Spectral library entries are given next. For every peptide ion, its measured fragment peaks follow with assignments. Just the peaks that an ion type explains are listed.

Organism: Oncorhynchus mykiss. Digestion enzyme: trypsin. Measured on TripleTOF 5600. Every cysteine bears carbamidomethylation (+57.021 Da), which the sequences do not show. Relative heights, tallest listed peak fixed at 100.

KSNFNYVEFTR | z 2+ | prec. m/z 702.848
552.278 22 y4
651.354 55 y5
814.426 56 y6
928.464 77 y7
1189.580 45 y9
1258.597 22 y10-H2O
1276.606 100 y10
P(correct): 99%

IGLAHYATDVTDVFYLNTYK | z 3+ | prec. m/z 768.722
201.122 22 VT internal
310.176 18 y2
411.224 22 y3
492.287 23 b5
525.273 47 y4
620.302 23 b12-H2O^2+
638.351 29 y5
655.360 36 b6
726.387 25 b7
801.416 51 y6
942.465 100 b9
948.487 73 y7
1041.536 33 b10
1257.628 47 b12
1263.624 22 y10
1356.657 22 b13
P(correct): 99%

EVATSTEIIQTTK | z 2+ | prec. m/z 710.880
201.122 100 a2
248.165 12 y2
383.187 25 b4-H2O
460.236 20 y4-NH3
470.216 17 b5-H2O
477.273 37 y4
590.347 50 y5
703.435 33 y6
831.415 12 b8
832.489 35 y7
933.521 50 y8
1002.539 21 y9-H2O
1020.558 89 y9
1192.637 69 y11
P(correct): 99%

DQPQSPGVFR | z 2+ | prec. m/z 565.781
226.119 15 QP internal
227.069 5 b2-NH3
244.092 18 b2
313.148 7 a3
322.187 12 y2
444.243 35 y8^2+
575.332 38 y5
644.346 10 y6-H2O
662.364 48 y6
790.419 13 y7
887.472 100 y8
P(correct): 99%